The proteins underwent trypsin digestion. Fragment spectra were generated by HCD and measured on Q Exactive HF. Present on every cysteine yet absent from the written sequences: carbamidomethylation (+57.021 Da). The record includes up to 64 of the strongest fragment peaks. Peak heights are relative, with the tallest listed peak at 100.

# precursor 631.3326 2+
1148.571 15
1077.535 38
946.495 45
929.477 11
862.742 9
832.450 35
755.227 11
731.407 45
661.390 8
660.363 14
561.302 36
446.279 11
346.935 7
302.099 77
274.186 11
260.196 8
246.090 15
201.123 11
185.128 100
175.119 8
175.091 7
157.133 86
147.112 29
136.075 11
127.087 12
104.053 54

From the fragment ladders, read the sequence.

Since the precursor at m/z 631.3326 has charge 2+, its neutral mass is 1260.651 Da.

y series (read from the C-terminus; start 19.018, water plus a proton):
y1 147.112: +128.094 = K
y2 260.196: +113.084 = L/I
y3 446.279: +186.083 = W
y4 561.302: +115.023 = D
y5 660.363: +99.061 = V
y6 731.407: +71.044 = A
y7 832.450: +101.043 = T
y8 946.495: +114.045 = N
y9 1077.535: +131.040 = M
y10 1148.571: +71.036 = A
Interval from the last y ion to the full peptide (MH+): 113.09 = L/I

matched_peptide = LAMNTAVDWIK; calculated_mass = 1260.654 Da. The steps do not tell L from I, so the letters chosen there are not shown by the ladders.

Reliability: almost certain
Marked peaks: 104.05 Imm-M | 147.11 y1 | 157.13 a2 | 185.13 b2 | 246.09 internal MN | 260.20 y2 | 446.28 y3 | 561.30 y4 | 660.36 y5 | 731.41 y6 | 832.45 y7 | 929.48 y8-NH3 | 946.50 y8 | 1077.54 y9 | 1148.57 y10